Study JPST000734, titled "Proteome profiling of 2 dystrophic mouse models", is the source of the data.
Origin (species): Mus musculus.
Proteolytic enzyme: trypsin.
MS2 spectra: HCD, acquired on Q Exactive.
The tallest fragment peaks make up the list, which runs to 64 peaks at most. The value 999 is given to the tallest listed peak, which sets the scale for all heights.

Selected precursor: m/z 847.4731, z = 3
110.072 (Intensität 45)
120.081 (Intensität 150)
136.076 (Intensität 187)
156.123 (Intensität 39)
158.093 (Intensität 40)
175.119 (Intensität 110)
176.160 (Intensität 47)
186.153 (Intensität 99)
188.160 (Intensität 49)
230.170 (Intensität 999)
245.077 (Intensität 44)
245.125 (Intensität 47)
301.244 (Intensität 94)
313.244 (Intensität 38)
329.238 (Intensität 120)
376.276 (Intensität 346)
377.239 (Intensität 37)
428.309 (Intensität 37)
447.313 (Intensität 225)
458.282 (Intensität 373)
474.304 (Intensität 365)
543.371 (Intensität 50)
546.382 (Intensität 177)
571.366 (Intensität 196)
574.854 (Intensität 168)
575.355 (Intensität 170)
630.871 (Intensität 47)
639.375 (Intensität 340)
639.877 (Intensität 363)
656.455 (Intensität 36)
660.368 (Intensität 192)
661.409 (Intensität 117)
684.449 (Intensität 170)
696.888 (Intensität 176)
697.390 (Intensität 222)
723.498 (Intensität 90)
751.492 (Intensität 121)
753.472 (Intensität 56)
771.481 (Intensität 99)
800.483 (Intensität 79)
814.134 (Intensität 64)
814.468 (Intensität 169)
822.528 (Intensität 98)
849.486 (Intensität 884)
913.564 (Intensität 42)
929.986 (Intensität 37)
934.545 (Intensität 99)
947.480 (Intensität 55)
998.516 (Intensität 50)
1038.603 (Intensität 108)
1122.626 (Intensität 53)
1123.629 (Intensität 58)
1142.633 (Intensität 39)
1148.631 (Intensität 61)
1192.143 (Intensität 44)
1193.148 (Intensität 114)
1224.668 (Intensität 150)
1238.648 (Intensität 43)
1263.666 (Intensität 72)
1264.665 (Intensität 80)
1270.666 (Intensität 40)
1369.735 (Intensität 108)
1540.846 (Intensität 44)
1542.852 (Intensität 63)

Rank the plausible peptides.
[TMT6plex]-K[Succinyl]LLSYVDDEAFIRDVAK[TMT6plex]
Match confidence: very likely, 90%
Other possibilities: nothing close

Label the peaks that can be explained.
230.170 -> intact tag; 458.282 -> b1; 639.877 -> y9++ 13C; 376.276 -> y1; 639.375 -> y9++; 447.313 -> y2; 697.390 -> y10++ 13C; 571.366 -> b2; 136.076 -> immonium Y; 546.382 -> y3; 696.888 -> y10++; 575.355 -> y8++ 13C; 684.449 -> b3; 574.854 -> y8++; 120.081 -> immonium F; 661.409 -> y4; 771.481 -> b4; 934.545 -> b5; 1264.665 -> b8 13C; 800.483 -> y5-NH3; 1263.666 -> b8; 1148.631 -> b7; 753.472 -> b4-H2O; 543.371 -> a2; 913.564 -> y6-NH3; 377.239 -> b4-H2O++; 656.455 -> a3

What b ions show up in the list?
b1, b2, b3, b4, b5, b7 and b8.